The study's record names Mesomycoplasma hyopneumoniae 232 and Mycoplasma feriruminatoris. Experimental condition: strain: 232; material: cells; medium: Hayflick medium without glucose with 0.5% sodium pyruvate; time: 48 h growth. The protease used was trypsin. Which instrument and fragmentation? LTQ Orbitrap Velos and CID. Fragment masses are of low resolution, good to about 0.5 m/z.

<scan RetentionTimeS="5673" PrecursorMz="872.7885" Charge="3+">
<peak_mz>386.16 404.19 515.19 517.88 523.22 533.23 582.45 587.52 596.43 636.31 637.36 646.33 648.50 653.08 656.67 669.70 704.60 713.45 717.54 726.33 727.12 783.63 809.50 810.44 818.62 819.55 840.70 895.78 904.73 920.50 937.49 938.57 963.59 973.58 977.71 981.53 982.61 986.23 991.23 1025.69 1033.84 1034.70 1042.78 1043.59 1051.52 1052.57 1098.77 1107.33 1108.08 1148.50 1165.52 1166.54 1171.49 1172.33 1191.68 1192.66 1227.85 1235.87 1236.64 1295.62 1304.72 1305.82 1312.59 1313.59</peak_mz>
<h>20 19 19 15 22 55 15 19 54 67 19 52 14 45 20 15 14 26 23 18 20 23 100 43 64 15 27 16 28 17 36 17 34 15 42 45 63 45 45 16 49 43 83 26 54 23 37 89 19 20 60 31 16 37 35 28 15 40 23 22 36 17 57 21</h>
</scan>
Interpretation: ISNAHIPFTPILFNNQYLEEQK
Match confidence: confident, 99%
Bonds covered: 15 of 21; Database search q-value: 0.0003; Source protein: Oligopeptide transport system permease protein (oppF, Q600F7)
Peaks accounted for:
386.16 → b4
404.19 → y3
515.19 → y4-H2O
523.22 → b5
533.23 → y4
587.52 → b11-H2O^2
596.43 → b11^2
636.31 → b6
637.36 → b6 isotope
646.33 → y5
653.08 → b12^2
713.45 → y11^2
717.54 → b13-H2O^2
726.33 → b13^2
783.63 → b14^2
809.50 → y6
810.44 → y6 isotope
818.62 → y13^2
840.70 → b15^2
904.73 → b16^2
920.50 → y7-NH3
937.49 → y7
938.57 → y7 isotope
981.53 → b9
986.23 → b17^2
991.23 → y16^2
1042.78 → b18^2
1051.52 → y8
1052.57 → y8 isotope
1107.33 → b19^2
1148.50 → y9-NH3
1165.52 → y9
1166.54 → y9 isotope
1171.49 → b20^2
1191.68 → b11
1192.66 → b11 isotope
1235.87 → b21^2
1295.62 → y10-NH3
1304.72 → b12
1305.82 → b12 isotope
1312.59 → y10
1313.59 → y10 isotope